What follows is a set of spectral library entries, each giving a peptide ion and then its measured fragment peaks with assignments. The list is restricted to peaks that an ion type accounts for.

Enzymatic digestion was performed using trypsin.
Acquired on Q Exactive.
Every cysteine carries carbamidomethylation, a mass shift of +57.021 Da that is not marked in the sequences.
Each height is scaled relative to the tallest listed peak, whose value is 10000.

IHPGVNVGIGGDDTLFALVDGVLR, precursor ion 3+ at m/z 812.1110
```
175.1193 (1677) [y1],
186.1241 (739) [internal-VN-CO],
191.1177 (753) [internal-FA-CO],
214.1198 (1241) [internal-VN],
215.1385 (834) [internal-TL],
219.1131 (1425) [internal-FA],
251.1509 (4236) [b2],
271.1777 (1769) [y2-NH3],
332.1954 (851) [internal-LFA],
368.1939 (1025) [internal-PGVN],
444.2931 (9663) [y4],
504.2947 (1106) [b5],
559.3195 (5986) [y5],
658.3915 (8901) [y6],
771.4782 (7422) [y7],
774.4327 (1135) [b8],
887.5078 (2021) [b9],
989.5822 (10000) [y9],
1102.6638 (3433) [y10],
1314.6433 (1799) [b14-H2O]
```
Conf.: secure, 99%

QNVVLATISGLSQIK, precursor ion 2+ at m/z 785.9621
```
129.1024 (1154) [y1-H2O],
130.0863 (466) [y1-NH3],
147.1128 (1560) [y1],
185.1654 (320) [internal-VL-CO],
198.0876 (1958) [internal-SQ-H2O],
199.1449 (297) [internal-VV],
201.1238 (1209) [internal-IS],
213.1599 (489) [internal-VL],
214.1190 (1193) [internal-NV],
215.1401 (967) [internal-TI],
216.0988 (979) [internal-SQ],
225.0984 (4048) [b2-H2O],
226.0822 (4075) [b2-NH3],
242.1498 (559) [internal-QI],
243.1092 (10000) [b2],
258.1453 (359) [internal-ISG],
260.1976 (1240) [y2],
268.1660 (409) [internal-LAT-H2O],
286.1750 (329) [internal-LAT],
313.1864 (1320) [internal-NVV],
314.1823 (554) [a3],
324.1621 (3977) [b3-H2O],
325.1494 (6709) [b3-NH3],
329.1840 (298) [internal-LSQ],
342.1770 (9878) [b3],
371.2297 (1082) [y3-NH3],
388.2566 (488) [y3],
423.2364 (2964) [b4-H2O],
424.2198 (6104) [b4-NH3],
441.2433 (3081) [b4],
475.2881 (3416) [y4],
526.3335 (296) [a5],
536.3201 (446) [b5-H2O],
537.3068 (1040) [b5-NH3],
554.3343 (326) [b5],
588.3694 (336) [y5],
607.3538 (392) [b6-H2O],
608.3392 (300) [b6-NH3],
645.3914 (3020) [y6],
732.4257 (5029) [y7],
821.4849 (537) [b8-H2O],
845.5093 (2108) [y8],
929.5453 (309) [y9-NH3],
946.5563 (5386) [y9],
999.5909 (912) [y10-H2O],
1000.5773 (408) [y10-NH3],
1017.5965 (7349) [y10],
1130.6753 (7847) [y11],
1165.6414 (491) [b12-H2O],
1229.7499 (5322) [y12],
1328.8082 (1501) [y13]
```
Conf.: secure, 99%